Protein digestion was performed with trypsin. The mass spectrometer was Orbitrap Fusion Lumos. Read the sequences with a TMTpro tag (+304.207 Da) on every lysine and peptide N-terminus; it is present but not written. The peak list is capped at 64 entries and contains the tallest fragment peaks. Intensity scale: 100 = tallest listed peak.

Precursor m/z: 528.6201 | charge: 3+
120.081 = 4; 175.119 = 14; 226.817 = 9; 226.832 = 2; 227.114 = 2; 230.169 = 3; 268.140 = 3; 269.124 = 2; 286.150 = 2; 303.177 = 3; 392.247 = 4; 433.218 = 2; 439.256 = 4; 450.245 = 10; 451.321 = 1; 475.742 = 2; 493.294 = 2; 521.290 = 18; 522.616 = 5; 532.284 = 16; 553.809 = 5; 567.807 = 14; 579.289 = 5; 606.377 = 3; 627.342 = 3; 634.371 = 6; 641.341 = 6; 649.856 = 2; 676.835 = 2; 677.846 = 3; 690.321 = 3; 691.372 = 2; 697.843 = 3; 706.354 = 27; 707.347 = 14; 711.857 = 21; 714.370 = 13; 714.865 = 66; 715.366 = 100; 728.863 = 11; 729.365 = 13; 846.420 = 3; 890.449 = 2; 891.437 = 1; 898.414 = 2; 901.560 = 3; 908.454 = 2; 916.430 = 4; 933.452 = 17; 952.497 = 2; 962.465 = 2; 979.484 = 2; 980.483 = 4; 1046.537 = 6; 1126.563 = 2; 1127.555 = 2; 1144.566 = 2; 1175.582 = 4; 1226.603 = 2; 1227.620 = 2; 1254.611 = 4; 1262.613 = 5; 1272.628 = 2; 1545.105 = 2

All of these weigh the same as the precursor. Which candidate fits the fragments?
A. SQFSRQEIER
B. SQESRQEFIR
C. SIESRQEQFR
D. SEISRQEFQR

Option D. Ion types: b and y; matched: 2 for A, 2 for B, 9 for C and 13 for D.

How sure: very high, 99%
Assignments: 120.081 is Imm-F, 175.119 is y1, 286.150 is y2-NH3, 303.177 is y2, 392.247 is b1, 433.218 is y3-NH3, 439.256 is b5 2+, 450.245 is y3, 475.742 is y7 2+, 493.294 is a2, 521.290 is b2, 522.616 is parent-H2O 3+, 532.284 is y8 2+, 567.807 is b7 2+, 579.289 is y4, 606.377 is a3, 634.371 is b3, 641.341 is b8 2+, 690.321 is y5-NH3, 707.347 is y5, 846.420 is y6-NH3, 933.452 is y7-NH3, 1046.537 is y8-NH3, 1175.582 is y9-NH3